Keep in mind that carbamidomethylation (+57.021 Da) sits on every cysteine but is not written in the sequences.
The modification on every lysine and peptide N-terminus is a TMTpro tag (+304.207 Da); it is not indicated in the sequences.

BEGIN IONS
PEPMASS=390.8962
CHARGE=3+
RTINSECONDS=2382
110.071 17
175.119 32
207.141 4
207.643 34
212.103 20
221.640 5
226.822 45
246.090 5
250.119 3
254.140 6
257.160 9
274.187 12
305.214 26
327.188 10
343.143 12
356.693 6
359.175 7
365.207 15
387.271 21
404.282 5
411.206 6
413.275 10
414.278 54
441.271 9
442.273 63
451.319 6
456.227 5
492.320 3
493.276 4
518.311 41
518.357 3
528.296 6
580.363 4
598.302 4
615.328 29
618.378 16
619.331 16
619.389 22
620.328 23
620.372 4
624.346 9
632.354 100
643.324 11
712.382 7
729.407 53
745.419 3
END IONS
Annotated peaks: 175.119 -> y1 +R, 274.187 -> y2 +V, 387.271 -> y3 +L, 518.311 -> y4 +M, 632.354 -> y5 +N, 729.407 -> y6 +P, 365.207 -> y6²⁺, 442.273 -> b1 +H, 221.640 -> b1²⁺, 327.188 -> b3²⁺ +PN, 257.160 -> y2-NH3, 615.328 -> y5-NH3, 712.382 -> y6-NH3, 356.693 -> y6-NH3²⁺, 414.278 -> a1, 212.103 -> internal PN, 246.090 -> internal NM, 343.143 -> internal PNM, 359.175 -> internal NML, 456.227 -> internal PNML, 110.071 -> H immonium, 305.214 -> cleaved tag
Peptide: HPNMLVR 0.99
Calculated monoisotopic mass: 1169.6664 Da
Error: +0.3 ppm
Intensity explained: 68%
Backbone bonds with an ion: 6 of 6
Precursor neutral mass: 1169.667 Da
Residues the ladder does not order: none

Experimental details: For digestion, trypsin was used. Instrument: Orbitrap Fusion Lumos.